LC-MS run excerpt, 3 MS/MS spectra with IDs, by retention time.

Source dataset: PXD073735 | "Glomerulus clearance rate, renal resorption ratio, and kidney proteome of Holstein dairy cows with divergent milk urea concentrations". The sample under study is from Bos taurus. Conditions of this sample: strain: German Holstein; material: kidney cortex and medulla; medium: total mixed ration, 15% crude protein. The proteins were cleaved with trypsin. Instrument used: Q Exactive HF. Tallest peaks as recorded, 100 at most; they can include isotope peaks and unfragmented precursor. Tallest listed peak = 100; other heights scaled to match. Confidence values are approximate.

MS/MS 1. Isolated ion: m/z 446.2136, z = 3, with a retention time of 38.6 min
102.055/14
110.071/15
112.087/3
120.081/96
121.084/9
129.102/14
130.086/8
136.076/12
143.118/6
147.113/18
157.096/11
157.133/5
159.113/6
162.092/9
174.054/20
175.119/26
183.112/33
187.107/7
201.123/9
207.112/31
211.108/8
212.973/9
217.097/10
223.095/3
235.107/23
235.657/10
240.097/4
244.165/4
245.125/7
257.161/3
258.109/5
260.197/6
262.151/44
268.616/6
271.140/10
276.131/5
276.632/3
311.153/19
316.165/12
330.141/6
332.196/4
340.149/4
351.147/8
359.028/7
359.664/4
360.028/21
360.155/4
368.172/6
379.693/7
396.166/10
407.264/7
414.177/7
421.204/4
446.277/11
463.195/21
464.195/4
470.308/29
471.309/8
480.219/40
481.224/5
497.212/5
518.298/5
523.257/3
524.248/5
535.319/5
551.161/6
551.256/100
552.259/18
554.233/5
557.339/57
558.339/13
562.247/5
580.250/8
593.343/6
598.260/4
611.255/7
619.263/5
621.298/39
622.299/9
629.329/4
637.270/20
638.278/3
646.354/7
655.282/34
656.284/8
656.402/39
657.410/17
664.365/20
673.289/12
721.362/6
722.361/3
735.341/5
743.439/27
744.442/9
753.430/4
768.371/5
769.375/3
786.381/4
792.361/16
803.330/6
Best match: EFHTTGLAW[Dioxidation]SR, probable, 90%
Calculated monoisotopic mass: 1335.6208 Da; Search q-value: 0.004
Fragment annotation: a1 = 102.06, immonium H = 110.07, immonium R-NH3 = 112.09, immonium F = 120.08, immonium F M+1 = 121.08, y1 = 175.12, y2-NH3 = 245.13, y2 = 262.15, y4++ = 276.13, y4++ M+1 = 276.63, b3-H2O = 396.17, b3 = 414.18, y3-NH3 = 463.20, y3-NH3 M+1 = 464.20, y3 = 480.22, y3 M+1 = 481.22, b4-H2O = 497.21, y4 = 551.26, y4 M+1 = 552.26, b5-H2O = 598.26, b6-H2O = 655.28, b6-H2O M+1 = 656.28, b6 = 673.29, y6 = 721.36, y6 M+1 = 722.36, b7-H2O = 768.37, b7-H2O M+1 = 769.38, b7 = 786.38

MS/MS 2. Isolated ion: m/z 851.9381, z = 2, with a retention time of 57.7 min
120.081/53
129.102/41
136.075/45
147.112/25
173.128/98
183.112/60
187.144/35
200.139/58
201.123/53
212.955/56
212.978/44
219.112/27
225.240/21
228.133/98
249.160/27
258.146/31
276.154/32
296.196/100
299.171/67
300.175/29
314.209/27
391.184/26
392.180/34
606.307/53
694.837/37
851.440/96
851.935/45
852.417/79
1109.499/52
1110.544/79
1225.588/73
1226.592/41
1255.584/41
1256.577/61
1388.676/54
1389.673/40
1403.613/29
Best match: VTLYDYDLLSKDEK at M+1, confident, 99%
Calculated monoisotopic mass: 1700.8509 Da; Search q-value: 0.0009
Fragment annotation: y1-H2O = 129.10, immonium Y = 136.08, y1 = 147.11, a2 = 173.13, b2-H2O = 183.11, b2 = 201.12, y2-H2O = 258.15, y2 = 276.15, b3-H2O = 296.20, b3 = 314.21, y3 = 391.18, int. LYD = 392.18, y5 = 606.31, y11++ = 694.84, y10 = 1225.59, y10 M+1 = 1226.59, y11 = 1388.68, y11 M+1 = 1389.67

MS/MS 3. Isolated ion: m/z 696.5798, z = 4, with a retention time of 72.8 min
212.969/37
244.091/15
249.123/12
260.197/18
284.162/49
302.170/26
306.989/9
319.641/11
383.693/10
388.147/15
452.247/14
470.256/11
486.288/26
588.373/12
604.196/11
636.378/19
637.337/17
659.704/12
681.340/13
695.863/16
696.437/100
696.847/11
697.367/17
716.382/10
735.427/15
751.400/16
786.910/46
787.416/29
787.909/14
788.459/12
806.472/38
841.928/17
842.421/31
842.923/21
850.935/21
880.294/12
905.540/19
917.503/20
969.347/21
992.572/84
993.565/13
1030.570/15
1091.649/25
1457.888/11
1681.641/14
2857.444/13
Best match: EFEETM[Oxidation]DALQADIDQLEAEKAELK at M+1, probable, 90%
Calculated monoisotopic mass: 2781.2902 Da; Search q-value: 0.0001
Fragment annotation: a2 = 249.12, y2 = 260.20, b3-H2O = 388.15, y5 = 588.37, y11++ = 637.34, y13++ = 751.40, y14++ = 786.91, y14++ M+1 = 787.42, y7 = 788.46, y15-H2O++ = 841.93, y15-NH3++ = 842.42, y15-NH3++ M+1 = 842.92, y15++ = 850.94, b7-H2O = 880.29, y8 = 917.50, b8 = 969.35, y9 = 1030.57